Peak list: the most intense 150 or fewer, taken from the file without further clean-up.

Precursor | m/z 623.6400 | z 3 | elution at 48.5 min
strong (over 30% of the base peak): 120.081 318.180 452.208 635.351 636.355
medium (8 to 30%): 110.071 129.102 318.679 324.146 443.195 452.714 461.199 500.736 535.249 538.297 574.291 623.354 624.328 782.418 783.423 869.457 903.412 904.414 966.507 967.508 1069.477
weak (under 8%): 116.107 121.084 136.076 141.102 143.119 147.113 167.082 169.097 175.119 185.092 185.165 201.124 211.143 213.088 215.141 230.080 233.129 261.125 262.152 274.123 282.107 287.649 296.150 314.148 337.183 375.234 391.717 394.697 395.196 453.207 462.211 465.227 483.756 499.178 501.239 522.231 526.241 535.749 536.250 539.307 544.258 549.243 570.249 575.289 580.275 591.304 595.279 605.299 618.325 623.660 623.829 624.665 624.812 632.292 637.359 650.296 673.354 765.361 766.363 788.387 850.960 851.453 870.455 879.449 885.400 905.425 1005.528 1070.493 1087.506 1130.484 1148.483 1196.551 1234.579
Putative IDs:
1. HWHIVDDPSFPYLSR (prob. 99%)
Intensity explained: 77%; Bond coverage: 13 of 14; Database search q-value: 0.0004; Neutral mass: 1867.898 Da
Ions assigned: 110.071 Imm-H | 120.081 Imm-F | 121.084 Imm-F 13C | 136.076 Imm-Y | 167.082 int(PS-H2O) | 175.119 y1 | 185.092 int(PS) | 201.124 int(LS) | 213.088 int(DP) | 233.129 int(PY-CO) | 261.125 int(PY) | 262.152 y2 | 287.649 b4(2+) | 296.150 a2 | 318.180 y5(2+) | 318.679 y5(2+) 13C | 324.146 b2 | 337.183 b5(2+) | 375.234 y3 | 391.717 y6(2+) | 394.697 b6(2+) | 395.196 b6(2+) 13C | 443.195 b3-H2O | 452.208 b7(2+) | 452.714 b7(2+) 13C | 461.199 b3 | 483.756 y8(2+) | 500.736 b8(2+) | 501.239 b8(2+) 13C | 535.249 b9-H2O(2+) | 535.749 b9-H2O(2+) 13C | 536.250 b9-H2O(2+) 13C2 | 538.297 y4 | 544.258 b9(2+) | 574.291 b4 | 575.289 b4 13C | 618.325 y5-NH3 | 635.351 y5 | 636.355 y5 13C | 637.359 y5 13C2 | 673.354 b5 | 782.418 y6 | 783.423 y6 13C | 788.387 b6 | 851.453 y7-H2O | 869.457 y7 | 870.455 y7 13C | 885.400 b7-H2O | 903.412 b7 | 904.414 b7 13C | 966.507 y8 | 967.508 y8 13C | 1069.477 b9-H2O | 1087.506 b9 | 1196.551 y10 | 1234.579 b10

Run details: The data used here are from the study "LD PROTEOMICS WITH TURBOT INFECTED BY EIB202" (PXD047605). Derived from Scophthalmus maximus. Conditions of this sample: material: liver lipid droplets; time: 48 hours post-injection; treatment: PBS injection (control). The proteins were cleaved with trypsin. Instrument used: Q Exactive HF. Fragmentation used: HCD.